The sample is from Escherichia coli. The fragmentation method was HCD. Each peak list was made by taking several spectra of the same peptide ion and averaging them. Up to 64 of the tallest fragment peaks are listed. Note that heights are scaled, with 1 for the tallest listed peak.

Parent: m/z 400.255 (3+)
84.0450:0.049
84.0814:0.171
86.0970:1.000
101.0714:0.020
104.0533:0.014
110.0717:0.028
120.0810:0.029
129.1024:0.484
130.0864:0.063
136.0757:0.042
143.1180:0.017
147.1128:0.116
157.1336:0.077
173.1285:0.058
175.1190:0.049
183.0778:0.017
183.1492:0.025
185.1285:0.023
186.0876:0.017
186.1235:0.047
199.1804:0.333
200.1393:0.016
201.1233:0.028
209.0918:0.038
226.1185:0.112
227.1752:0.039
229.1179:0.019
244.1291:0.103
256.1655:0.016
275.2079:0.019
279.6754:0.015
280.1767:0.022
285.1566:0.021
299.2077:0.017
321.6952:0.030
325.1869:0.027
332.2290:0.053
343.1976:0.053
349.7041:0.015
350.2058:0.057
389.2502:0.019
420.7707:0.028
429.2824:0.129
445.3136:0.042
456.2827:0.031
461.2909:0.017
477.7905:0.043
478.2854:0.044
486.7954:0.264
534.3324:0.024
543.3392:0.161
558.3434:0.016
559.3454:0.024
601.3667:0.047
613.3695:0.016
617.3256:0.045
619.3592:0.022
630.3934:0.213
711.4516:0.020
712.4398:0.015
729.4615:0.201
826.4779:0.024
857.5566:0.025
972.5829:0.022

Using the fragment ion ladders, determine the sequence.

Precursor (3+) at m/z 400.255: neutral mass 1197.743 Da.

y series (read from the C-terminus; start 19.018, water plus a proton):
y1 147.1128: +128.0950 = K
y2 275.2079: +128.0951 = K
y3 332.2290: +57.0211 = G
y4 445.3136: +113.0846 = L/I
y6 630.3934: +185.0798 = a gap (could be A + N, or G + Q, in either order)
y7 729.4615: +99.0681 = V
y8 857.5566: +128.0951 = K
y9 972.5829: +115.0263 = D
The last y ion falls 226.17 short of MH+, which corresponds to perhaps L/I + L/I

Together the steps give (226.17 Da)DKV(185.0798 Da)LGKK, with each open stretch written as its mass. Mass does not tell L from I, so L stands for either.

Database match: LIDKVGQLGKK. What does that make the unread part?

226.17: LI, 226.168 by calculation
185.0798: GQ, 185.080 by calculation
The whole peptide comes to 1197.745 Da, against 1197.743 measured.

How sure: 99%
Identified fragments: 86.0970 L/I immonium | 129.1024 y1-H2O+ | 199.1804 a2+ | 486.7954 y9++ | 630.3934 y6+ | 729.4615 y7+ | 84.0814 K-NH3 immonium | 543.3392 y10++ | 429.2824 y8++ | 147.1128 y1+ | 244.1291 int DK | 130.0864 y1-NH3+ | 343.1976 int DKV | 332.2290 y3+ | 84.0450 Q-NH3 immonium | 186.1235 int GK | 478.2854 y9-NH3++ | 477.7905 y9-H2O++ | 445.3136 y4+ | 227.1752 b2+ | 456.2827 int IDKV | 201.1233 int ID-CO | 420.7707 y8-NH3++ | 857.5566 y8+ | 534.3324 y10-H2O++ | 972.5829 y9+ | 285.1566 int VGQ | 101.0714 Q immonium | 229.1179 int ID | 275.2079 y2+ | 299.2077 int LGK | 186.0876 int GQ | 613.3695 y6-NH3+ | 712.4398 y7-NH3+